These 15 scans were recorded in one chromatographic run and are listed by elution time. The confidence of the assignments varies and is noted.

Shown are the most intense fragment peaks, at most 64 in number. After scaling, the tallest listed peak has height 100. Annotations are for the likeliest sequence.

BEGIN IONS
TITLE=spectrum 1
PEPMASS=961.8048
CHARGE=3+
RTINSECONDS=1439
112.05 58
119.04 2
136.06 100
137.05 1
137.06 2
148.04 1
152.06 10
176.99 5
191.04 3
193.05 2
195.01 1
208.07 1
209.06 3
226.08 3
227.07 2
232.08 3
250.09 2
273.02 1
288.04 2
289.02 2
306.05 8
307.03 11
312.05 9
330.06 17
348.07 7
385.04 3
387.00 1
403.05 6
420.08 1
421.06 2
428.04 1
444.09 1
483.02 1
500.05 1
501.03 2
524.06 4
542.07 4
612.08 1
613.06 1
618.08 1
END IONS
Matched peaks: -
Putative peptide: no confident match

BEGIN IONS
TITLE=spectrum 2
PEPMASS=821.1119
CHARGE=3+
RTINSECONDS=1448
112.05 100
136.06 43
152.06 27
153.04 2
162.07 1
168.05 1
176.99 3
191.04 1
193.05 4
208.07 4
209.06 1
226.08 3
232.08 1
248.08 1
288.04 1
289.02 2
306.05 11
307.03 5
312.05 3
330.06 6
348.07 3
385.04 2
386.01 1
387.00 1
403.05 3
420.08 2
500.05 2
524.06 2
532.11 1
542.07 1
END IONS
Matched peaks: -
Putative peptide: no peptide assigned

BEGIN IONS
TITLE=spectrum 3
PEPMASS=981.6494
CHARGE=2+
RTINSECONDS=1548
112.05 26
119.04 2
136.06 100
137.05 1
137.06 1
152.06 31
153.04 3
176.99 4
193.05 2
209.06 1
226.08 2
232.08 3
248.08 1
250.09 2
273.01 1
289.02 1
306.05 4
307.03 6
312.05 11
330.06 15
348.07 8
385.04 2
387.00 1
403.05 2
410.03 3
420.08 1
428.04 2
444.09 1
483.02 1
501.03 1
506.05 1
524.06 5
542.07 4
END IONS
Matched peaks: -
Putative peptide: none found

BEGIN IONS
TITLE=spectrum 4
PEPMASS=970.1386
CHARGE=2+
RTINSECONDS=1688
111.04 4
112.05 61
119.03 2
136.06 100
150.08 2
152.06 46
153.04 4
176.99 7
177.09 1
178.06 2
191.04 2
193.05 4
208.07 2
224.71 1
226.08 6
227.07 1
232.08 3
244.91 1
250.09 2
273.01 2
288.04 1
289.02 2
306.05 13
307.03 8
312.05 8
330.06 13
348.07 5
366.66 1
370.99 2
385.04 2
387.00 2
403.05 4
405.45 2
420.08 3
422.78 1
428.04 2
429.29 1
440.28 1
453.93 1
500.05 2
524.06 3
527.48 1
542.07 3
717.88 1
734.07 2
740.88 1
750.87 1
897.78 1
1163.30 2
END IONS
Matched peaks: -
Putative peptide: unknown

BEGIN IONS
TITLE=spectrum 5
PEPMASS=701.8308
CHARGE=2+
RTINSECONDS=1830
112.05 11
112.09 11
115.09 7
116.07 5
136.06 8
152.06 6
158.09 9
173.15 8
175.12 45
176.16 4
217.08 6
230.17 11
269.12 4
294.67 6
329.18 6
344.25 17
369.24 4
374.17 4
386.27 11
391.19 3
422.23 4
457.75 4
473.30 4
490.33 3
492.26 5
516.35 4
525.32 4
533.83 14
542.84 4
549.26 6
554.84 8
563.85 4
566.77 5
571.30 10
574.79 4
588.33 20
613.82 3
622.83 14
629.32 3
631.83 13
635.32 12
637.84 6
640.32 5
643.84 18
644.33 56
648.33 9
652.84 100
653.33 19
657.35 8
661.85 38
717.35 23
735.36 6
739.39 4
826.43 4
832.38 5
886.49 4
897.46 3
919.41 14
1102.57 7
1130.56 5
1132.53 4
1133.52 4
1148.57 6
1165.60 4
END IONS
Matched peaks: {"175.12": "y1+", "391.19": "y3+", "549.26": "y5+", "648.33": "y6+", "386.27": "b1+", "473.30": "b2+", "588.33": "b3+", "158.09": "y1-NH3+", "374.17": "y3-NH3+", "717.35": "y7-H3PO4+", "832.38": "y8-H3PO4+", "919.41": "y9-H3PO4+", "571.30": "b3-NH3+", "657.35": "b4-H3PO4+", "422.23": "b6-H3PO4++", "457.75": "b7-H3PO4++", "1130.56": "b9-H3PO4+", "652.84": "precursor-H3PO4++", "217.08": "internal SE", "112.09": "imm. R-NH3", "230.17": "whole tag"}
Putative peptide: (tmt)-RSDS(ph)VSASER, very strong
Monoisotopic mass: 1401.6452 Da
Intensity explained: 46%
Backbone bonds with an ion: 7 of 9
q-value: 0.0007
Protein's organism: Homo sapiens
Order not shown by the fragments: S6-A7, S8-E9

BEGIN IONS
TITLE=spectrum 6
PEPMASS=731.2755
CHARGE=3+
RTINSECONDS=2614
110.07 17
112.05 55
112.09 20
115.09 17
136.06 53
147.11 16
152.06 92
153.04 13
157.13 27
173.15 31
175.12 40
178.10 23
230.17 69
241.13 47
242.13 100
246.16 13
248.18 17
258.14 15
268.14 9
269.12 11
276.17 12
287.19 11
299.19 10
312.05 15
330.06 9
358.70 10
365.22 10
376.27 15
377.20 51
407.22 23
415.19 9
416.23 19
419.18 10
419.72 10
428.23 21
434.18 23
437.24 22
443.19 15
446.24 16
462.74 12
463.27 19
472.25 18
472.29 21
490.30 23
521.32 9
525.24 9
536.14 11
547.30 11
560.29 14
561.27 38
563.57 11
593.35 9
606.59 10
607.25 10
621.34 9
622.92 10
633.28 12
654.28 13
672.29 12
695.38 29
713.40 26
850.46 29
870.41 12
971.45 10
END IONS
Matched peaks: -
Putative peptide: not identified

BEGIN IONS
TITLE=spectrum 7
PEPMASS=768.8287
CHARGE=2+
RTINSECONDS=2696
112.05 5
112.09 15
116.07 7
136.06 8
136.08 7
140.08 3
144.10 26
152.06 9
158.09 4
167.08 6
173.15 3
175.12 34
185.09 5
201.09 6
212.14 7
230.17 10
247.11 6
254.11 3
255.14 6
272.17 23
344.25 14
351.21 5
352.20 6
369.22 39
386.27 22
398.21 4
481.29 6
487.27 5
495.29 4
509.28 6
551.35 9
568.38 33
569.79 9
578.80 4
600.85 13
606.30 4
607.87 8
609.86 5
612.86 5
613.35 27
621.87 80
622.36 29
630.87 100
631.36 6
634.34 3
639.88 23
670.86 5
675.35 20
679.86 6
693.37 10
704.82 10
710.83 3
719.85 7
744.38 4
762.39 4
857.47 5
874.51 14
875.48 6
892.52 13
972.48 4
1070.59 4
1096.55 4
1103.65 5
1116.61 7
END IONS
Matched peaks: -
Putative peptide: not identified

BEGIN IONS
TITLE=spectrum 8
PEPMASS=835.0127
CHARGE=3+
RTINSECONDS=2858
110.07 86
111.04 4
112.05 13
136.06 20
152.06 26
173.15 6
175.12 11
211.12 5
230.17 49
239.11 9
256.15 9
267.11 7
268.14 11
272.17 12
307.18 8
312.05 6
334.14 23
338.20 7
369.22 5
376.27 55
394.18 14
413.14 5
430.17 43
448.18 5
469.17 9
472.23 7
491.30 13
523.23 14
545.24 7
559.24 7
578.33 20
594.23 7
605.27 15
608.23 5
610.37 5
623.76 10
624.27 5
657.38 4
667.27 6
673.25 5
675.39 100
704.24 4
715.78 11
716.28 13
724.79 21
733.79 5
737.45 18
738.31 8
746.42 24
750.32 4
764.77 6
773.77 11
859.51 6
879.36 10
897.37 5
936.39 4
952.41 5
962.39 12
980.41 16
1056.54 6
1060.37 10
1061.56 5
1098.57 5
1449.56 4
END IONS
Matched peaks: -
Putative peptide: no confident match

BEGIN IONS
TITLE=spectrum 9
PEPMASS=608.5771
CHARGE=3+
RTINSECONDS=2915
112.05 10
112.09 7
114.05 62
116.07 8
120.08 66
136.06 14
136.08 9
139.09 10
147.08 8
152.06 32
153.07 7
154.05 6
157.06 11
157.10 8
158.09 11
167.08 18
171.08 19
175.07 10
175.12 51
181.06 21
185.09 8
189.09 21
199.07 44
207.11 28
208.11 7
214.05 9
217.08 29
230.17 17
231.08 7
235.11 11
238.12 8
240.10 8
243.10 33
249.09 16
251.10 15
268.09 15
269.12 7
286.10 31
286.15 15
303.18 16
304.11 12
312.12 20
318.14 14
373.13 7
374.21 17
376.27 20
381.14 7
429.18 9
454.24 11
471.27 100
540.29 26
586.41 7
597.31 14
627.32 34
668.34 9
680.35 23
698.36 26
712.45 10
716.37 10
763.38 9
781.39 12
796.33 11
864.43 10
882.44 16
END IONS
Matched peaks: {"175.12": "y1+", "303.18": "y2+", "374.21": "y3+", "471.27": "y4+", "796.33": "y7+", "114.05": "b1+", "243.10": "b2+", "158.09": "y1-NH3+", "286.15": "y2-NH3+", "454.24": "y4-NH3+", "540.29": "y5-H3PO4+", "627.32": "y6-H3PO4+", "698.36": "y7-H3PO4+", "312.12": "b3-H2O+", "147.08": "internal SS-CO", "157.06": "internal SS-H2O", "175.07": "internal SS", "189.09": "internal ES-CO", "199.07": "internal ES-H2O", "207.11": "internal SF-CO", "217.08": "internal ES", "231.08": "internal TM(ox)-H2O", "235.11": "internal SF", "249.09": "internal TM(ox)", "286.10": "internal ESS-H2O", "304.11": "internal ESS", "112.09": "imm. R-NH3", "120.08": "imm. F"}
Putative peptide: (ac)-AESSESFTM(ox)ASS(ph)PAQR, strong
Monoisotopic mass: 1822.7081 Da
Intensity explained: 63%
Backbone bonds with an ion: 7 of 15
Protein's organism: Homo sapiens
Order not shown by the fragments: S3-M9, A10-S12

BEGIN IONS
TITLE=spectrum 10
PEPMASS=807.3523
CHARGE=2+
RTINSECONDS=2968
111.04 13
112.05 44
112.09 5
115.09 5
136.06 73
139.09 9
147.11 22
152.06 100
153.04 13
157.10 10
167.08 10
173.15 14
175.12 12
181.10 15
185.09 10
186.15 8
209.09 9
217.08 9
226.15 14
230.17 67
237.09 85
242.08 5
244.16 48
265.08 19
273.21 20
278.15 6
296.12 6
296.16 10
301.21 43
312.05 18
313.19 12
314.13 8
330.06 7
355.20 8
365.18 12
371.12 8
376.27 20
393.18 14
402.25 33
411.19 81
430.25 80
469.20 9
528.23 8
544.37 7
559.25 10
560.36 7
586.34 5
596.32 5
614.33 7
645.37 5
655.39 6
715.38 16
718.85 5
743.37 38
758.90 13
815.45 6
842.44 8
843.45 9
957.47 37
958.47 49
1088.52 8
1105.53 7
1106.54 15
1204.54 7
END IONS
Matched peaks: -
Putative peptide: none found

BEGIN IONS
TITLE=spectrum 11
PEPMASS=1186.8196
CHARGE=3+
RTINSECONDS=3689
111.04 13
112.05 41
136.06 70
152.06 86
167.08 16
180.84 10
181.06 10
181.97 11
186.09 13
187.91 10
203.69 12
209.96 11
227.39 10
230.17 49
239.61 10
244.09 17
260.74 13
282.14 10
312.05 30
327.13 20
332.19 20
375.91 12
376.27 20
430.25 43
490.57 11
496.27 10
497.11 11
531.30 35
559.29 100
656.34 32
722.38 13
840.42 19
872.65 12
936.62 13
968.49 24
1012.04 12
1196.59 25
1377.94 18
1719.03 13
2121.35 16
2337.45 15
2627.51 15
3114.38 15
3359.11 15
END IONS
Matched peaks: -
Putative peptide: unassigned

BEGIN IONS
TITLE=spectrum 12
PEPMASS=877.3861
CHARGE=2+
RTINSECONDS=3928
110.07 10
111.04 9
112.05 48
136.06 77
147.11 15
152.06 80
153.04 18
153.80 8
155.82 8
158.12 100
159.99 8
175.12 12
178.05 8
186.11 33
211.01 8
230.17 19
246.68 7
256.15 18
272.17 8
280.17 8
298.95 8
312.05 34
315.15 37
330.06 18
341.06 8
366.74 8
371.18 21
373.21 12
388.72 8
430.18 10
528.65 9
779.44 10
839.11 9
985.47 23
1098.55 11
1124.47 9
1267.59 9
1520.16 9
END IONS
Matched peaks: -
Putative peptide: unidentified

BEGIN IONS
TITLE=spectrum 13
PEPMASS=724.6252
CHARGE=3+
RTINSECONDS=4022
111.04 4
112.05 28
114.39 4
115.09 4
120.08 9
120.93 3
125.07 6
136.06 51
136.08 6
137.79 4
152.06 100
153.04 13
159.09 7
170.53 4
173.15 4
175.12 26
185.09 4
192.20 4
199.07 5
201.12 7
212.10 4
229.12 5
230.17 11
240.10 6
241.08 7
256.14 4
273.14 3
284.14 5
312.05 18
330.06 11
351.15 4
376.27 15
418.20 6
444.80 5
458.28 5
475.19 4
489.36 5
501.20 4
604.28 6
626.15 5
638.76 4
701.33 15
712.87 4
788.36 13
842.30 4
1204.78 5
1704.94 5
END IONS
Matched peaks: -
Putative peptide: unidentified

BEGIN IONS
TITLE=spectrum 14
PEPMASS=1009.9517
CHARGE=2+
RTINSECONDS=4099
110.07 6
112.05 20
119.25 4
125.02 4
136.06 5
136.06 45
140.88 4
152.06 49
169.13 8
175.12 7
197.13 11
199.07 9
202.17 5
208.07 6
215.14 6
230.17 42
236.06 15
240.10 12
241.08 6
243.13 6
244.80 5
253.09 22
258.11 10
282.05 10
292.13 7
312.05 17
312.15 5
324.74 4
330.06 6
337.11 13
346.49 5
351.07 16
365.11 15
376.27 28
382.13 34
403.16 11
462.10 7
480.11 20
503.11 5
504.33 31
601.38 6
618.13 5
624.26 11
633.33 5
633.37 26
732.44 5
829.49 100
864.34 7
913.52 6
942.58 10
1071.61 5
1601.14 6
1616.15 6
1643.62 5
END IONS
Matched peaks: -
Putative peptide: unidentified

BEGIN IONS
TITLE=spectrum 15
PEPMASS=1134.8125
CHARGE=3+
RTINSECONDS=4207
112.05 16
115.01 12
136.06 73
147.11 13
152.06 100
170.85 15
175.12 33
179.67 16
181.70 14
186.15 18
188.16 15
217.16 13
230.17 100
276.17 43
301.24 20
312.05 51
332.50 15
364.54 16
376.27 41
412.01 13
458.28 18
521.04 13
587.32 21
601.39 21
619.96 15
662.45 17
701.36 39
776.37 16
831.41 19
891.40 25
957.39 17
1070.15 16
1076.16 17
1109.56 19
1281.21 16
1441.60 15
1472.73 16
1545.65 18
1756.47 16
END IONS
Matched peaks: {"175.12": "y1+", "276.17": "y2+", "776.37": "y6+", "891.40": "y7+", "458.28": "b2+", "587.32": "b3+", "701.36": "b4+", "831.41": "y13-H3PO4++", "1545.65": "b12-H3PO4+", "301.24": "a1+", "230.17": "whole tag"}
Putative peptide: (tmt)-VEENPDADS(ph)DFDAK(tmt)SS(ph)ADDEIEETR, weak / (tmt)-VEENPDADS(ph)DFDAK(tmt)S(ph)SADDEIEETR, weak
Protein's organism: Homo sapiens

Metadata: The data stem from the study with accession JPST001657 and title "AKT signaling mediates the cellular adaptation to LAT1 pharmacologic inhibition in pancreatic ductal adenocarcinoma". The sample is from Homo sapiens. The proteins underwent trypsin digestion. Instrument | Q Exactive.